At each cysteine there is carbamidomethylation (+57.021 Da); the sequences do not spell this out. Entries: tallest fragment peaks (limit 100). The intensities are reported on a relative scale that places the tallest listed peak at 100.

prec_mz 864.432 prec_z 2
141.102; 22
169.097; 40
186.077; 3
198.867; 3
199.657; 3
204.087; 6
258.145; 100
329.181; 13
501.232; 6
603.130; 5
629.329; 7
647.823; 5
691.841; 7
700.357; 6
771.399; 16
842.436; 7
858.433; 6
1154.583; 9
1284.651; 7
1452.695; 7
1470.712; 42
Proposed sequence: ADKADKAAASGPASASAPAA - probable
Molecular formula: C71H118N22O28
Bonds covered: 8 of 19
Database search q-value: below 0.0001
From protein: Integral membrane protein 2C (Itm2c, Q91VK4)
Position in protein: 15-34
Precursor neutral mass: 1726.849 Da
Residues whose order the peaks leave open: A1-D5, S10-A13, S14-S16, P18-A20
Peak assignments:
- y(3), 258.145
- y(4), 329.181
- b(5), 501.232
- b(6), 629.329
- b(7), 700.357
- b(8), 771.399
- b(9), 842.436
- b(13), 1154.583
- b(17), 1470.712
- b(15)-H2O++, 647.823
- b(16)-NH3++, 691.841
- b(17)-H2O, 1452.695
- internal-PA-CO, 141.102
- internal-PA, 169.097

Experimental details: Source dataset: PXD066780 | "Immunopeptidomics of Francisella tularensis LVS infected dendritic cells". The experiment did not involve protease digestion of the sample. The mass spectrometer was Q Exactive.